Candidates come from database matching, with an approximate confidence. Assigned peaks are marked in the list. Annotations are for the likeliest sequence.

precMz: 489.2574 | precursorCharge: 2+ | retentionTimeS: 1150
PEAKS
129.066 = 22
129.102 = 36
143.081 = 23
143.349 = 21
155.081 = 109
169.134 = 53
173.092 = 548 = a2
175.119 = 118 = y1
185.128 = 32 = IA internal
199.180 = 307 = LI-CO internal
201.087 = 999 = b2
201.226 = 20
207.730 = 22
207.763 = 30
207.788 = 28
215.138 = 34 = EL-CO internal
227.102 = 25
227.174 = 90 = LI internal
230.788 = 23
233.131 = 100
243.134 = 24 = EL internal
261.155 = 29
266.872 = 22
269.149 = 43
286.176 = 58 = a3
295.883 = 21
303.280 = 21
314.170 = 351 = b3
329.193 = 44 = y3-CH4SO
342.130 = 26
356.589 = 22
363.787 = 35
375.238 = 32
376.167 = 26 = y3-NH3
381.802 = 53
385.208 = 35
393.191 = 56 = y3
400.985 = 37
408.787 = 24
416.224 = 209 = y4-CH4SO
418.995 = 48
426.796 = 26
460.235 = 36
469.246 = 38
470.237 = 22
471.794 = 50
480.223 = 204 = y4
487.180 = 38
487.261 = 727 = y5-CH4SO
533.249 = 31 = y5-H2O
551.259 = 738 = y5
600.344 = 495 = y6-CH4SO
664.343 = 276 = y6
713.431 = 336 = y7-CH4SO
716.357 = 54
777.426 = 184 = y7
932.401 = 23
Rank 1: AELIASAM[Oxidation]R (0.99)
Modified residues: oxidation on M8
Elemental formula: C40H72N12O14S
Precursor error: -0.9 ppm
Matched intensity: 83%
Bonds covered: 6 of 8
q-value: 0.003
Stretches of unproven order: A1-E2, A7-M8

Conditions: The proteins had been digested by trypsin. Note that the data were acquired on Q Exactive with HCD fragmentation.